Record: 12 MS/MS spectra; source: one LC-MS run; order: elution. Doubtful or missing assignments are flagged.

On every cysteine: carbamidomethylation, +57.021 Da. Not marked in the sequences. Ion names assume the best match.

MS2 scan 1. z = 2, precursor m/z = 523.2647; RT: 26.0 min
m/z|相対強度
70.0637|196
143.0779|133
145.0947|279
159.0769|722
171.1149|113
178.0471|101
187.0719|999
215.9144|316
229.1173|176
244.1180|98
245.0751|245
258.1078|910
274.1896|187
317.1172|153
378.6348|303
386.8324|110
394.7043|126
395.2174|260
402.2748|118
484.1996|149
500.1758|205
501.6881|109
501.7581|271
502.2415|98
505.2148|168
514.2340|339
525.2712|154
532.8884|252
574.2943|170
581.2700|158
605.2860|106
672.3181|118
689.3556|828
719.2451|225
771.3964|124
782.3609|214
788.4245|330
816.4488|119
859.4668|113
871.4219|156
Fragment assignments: 159.0769 a2, 171.1149 internal AV, 187.0719 b2, 229.1173 internal VE, 258.1078 b3, 274.1896 y2, 672.3181 y5-17, 689.3556 y5, 771.3964 y6-17, 788.4245 y6, 859.4668 y7, 871.4219 b8
Candidate: DAAVEDK[+43.0058]VR 0.90

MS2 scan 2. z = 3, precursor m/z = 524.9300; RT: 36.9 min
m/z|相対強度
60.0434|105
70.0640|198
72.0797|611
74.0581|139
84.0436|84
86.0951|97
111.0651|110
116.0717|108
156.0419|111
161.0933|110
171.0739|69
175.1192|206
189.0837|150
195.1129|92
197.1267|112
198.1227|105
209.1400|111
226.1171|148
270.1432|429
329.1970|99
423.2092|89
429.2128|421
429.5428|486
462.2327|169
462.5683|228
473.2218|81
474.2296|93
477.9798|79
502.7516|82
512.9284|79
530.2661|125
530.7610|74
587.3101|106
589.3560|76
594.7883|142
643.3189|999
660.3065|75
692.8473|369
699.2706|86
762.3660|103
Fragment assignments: 60.0434 a1, 70.0640 imm. P, 72.0797 imm. V, 84.0436 imm. Q-17, 86.0951 imm. L/I, 161.0933 a2, 171.0739 b2-18, 175.1192 y1, 189.0837 b2, 197.1267 internal VP, 270.1432 b3-18, 423.2092 y3-17, 429.2128 y11^3+, 429.5428 y11^3+ iso1, 462.2327 y12^3+, 462.5683 y12^3+ iso1, 530.2661 y9^2+, 594.7883 y10^2+, 643.3189 y11^2+, 660.3065 y5, 692.8473 y12^2+
Candidate: STVPQ[+0.9840]LGQTGYHQR 0.75; or STVPQLGQ[+0.9840]TGYHQR 0.10

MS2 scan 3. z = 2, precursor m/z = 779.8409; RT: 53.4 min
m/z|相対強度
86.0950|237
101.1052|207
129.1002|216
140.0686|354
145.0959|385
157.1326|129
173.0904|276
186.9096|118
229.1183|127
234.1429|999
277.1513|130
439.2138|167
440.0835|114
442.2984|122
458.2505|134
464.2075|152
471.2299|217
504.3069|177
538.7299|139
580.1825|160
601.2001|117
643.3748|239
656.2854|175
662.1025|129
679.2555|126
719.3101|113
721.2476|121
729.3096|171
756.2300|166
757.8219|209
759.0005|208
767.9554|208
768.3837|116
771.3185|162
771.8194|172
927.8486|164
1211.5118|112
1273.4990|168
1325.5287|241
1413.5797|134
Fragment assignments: 86.0950 imm. L/I, 101.1052 imm. K, 129.1002 y1-18, 145.0959 a2, 173.0904 b2, 234.1429 y2, 601.2001 y5, 729.3096 y13^2+, 771.3185 prec-17^2+, 771.8194 prec-17^2+ iso1, 1273.4990 y11, 1325.5287 b12
Candidate: TALDTLEDVDDDSK with a sodium ion in place of a proton (+21.982 Da) (unlocalised) 0.40

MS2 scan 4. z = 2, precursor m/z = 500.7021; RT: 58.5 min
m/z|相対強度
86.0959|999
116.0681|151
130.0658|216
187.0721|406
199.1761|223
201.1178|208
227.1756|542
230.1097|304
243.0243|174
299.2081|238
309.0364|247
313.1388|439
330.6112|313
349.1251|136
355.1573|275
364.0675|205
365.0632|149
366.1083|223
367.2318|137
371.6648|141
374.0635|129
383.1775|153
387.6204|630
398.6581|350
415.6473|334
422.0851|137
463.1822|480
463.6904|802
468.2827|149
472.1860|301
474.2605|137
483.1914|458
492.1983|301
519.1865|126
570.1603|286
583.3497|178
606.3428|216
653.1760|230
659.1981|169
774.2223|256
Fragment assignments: 86.0959 imm. L/I, 227.1756 b2, 243.0243 y2, 492.1983 prec-17^2+, 570.1603 y5-18, 659.1981 y6, 774.2223 y7
Candidate: LLDAMDVEG plus a calcium ion in place of two protons (+37.947 Da), site not determined 0.30

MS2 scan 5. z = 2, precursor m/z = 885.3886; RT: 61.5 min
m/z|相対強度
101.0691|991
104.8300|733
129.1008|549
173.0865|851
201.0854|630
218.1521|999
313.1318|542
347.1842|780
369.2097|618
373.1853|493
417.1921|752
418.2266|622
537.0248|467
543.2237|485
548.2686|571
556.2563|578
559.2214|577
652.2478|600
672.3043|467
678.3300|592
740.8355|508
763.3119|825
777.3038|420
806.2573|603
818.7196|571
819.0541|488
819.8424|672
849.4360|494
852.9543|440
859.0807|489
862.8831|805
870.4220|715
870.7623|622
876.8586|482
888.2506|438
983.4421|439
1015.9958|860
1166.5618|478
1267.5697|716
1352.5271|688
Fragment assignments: no ion series assigned
Candidate: unknown

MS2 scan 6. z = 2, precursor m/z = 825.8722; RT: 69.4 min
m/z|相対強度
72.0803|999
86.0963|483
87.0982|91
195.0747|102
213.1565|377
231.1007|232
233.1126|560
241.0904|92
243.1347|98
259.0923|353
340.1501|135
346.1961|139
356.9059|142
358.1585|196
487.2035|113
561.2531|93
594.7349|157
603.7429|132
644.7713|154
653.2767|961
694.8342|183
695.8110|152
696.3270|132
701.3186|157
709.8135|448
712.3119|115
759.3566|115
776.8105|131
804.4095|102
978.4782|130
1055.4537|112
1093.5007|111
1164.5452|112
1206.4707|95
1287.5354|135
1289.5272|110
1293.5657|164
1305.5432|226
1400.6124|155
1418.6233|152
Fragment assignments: 72.0803 imm. V, 86.0963 imm. L/I, 87.0982 imm. L/I iso1, 231.1007 a2, 233.1126 y2, 259.0923 b2, 340.1501 b3-18, 346.1961 y3, 358.1585 b3, 487.2035 b4, 978.4782 y9, 1055.4537 b10, 1093.5007 y10, 1164.5452 y11, 1206.4707 b11, 1287.5354 b12-18, 1293.5657 y12, 1305.5432 b12, 1400.6124 b13-18, 1418.6233 b13
Candidate: EEVEADEGPVEVIVD with a sodium ion in place of a proton (+21.982 Da) (unlocalised) 0.90

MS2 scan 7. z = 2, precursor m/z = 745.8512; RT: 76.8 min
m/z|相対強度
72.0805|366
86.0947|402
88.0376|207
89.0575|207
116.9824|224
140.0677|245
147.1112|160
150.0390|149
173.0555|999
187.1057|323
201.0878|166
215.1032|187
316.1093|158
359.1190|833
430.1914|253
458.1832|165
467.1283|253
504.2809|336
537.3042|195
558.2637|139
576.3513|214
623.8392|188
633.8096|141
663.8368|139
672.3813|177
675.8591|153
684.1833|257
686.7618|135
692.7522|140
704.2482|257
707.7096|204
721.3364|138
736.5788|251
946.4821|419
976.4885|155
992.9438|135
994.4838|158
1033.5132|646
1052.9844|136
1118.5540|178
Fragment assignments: 72.0805 imm. V, 86.0947 imm. L/I, 88.0376 imm. D, 173.0555 b1, 187.1057 internal VS, 215.1032 internal DV, 359.1190 b3, 430.1914 a4, 458.1832 b4, 504.2809 y4, 946.4821 y8, 1033.5132 y9
Candidate: [+43.0058]-EADVSDLVDETVR 0.40

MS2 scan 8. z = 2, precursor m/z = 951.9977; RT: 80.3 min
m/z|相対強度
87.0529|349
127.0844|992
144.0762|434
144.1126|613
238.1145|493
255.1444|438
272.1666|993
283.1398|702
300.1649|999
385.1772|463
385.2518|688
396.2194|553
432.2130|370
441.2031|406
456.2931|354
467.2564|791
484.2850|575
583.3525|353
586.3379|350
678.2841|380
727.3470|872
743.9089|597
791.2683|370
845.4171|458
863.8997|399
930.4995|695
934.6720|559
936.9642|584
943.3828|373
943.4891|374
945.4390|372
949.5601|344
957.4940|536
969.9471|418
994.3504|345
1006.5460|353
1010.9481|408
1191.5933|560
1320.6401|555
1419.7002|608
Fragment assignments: 144.1126 a1, 255.1444 y2-17, 272.1666 y2, 283.1398 b2-17, 300.1649 b2, 385.2518 y3, 396.2194 b3-17, 456.2931 y4, 467.2564 b4-17, 484.2850 b4, 583.3525 b5, 943.4891 prec-17^2+, 957.4940 y9, 1191.5933 y11, 1320.6401 y12, 1419.7002 y13
Candidate: K[+43.0058]QLAVEAYADSVEALPR 0.90

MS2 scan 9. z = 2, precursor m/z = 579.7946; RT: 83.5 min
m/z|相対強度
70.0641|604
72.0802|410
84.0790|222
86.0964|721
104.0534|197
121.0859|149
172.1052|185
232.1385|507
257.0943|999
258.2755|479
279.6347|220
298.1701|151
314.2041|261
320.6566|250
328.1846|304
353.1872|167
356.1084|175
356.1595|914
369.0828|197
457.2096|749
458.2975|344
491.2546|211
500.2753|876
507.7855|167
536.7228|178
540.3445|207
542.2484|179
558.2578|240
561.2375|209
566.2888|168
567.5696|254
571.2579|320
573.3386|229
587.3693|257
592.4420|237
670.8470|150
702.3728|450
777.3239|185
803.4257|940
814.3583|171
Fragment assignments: 70.0641 imm. P, 72.0802 imm. V, 86.0964 imm. L/I, 104.0534 imm. M, 232.1385 y2, 257.0943 b2, 356.1595 b3, 457.2096 b4, 500.2753 y9^2+, 573.3386 y5, 702.3728 y6, 803.4257 y7, 814.3583 b7
Candidate: [+27.9949]-MPVTEDLLGR 0.90

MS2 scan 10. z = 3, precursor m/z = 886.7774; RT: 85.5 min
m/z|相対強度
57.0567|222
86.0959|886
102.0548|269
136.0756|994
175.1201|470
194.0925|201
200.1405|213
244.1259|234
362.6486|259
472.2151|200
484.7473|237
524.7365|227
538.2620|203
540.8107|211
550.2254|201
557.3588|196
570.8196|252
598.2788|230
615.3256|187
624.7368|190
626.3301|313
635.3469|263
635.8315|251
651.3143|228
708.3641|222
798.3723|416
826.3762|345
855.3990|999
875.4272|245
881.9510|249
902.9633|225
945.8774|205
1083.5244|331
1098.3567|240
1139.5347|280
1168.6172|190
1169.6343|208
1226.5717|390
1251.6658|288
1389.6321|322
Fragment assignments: 86.0959 imm. L/I, 102.0548 imm. E, 136.0756 imm. Y, 175.1201 y1, 200.1405 a2, 484.7473 y8^2+, 538.2620 y4, 626.3301 b11-18^2+, 635.3469 b11^2+, 708.3641 b12-17^2+, 798.3723 y6, 855.3990 y7, 1139.5347 y10, 1168.6172 b10, 1226.5717 y11, 1251.6658 b11-18, 1389.6321 y12
Candidate: LNQSK[+43.0058]AIQEITYSGNLGPYTFDR 0.30; or [+43.0058]-LNQSKAIQEITYSGNLGPYTFDR 0.05

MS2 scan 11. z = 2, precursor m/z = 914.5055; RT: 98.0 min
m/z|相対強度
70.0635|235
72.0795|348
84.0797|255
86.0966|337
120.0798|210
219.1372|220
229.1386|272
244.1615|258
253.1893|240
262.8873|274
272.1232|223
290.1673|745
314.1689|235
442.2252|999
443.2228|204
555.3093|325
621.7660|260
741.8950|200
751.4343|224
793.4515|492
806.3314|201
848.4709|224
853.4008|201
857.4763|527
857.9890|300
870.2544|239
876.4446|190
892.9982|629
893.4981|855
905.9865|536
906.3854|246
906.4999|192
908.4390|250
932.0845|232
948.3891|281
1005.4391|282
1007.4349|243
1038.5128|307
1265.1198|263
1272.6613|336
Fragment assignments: no ion series assigned
Candidate: not identified

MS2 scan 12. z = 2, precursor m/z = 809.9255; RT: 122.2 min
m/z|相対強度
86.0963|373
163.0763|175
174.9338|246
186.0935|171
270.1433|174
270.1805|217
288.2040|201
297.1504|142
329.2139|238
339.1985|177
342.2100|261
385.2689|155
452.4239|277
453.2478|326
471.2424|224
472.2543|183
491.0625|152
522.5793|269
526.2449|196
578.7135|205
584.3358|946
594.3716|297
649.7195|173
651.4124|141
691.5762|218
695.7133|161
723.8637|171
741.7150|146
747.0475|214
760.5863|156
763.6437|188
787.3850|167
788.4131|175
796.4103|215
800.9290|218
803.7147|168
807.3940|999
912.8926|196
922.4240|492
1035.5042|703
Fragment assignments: 86.0963 imm. L/I, 270.1805 b2, 288.2040 y2, 329.2139 a3, 339.1985 b3-18, 453.2478 b4-18, 584.3358 b5, 807.3940 y7, 922.4240 y8, 1035.5042 y9
Candidate: [+43.0058]-LLSNLLDPGSYDLR 0.40

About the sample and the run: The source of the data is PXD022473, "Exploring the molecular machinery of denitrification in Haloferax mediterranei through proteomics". Sample organism: Haloferax mediterranei ATCC 33500. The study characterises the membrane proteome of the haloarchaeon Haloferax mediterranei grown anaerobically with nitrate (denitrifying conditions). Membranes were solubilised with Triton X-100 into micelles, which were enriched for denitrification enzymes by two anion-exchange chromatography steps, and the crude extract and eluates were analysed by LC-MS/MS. Recorded for this sample: strain: R-4 (ATCC 33500); material: membrane fraction (detergent micelles); genotype: wild type; treatment: anaerobic with 50 mM nitrate (denitrifying); time: 6 days anaerobic incubation; medium: 20% salt water with 0.5% yeast extract; extract: Triton X-100 solubilised membrane proteins; method: reversed-phase peptide LC, positive ESI QTOF, Auto MS/MS. The sample was digested using trypsin. These are CID spectra.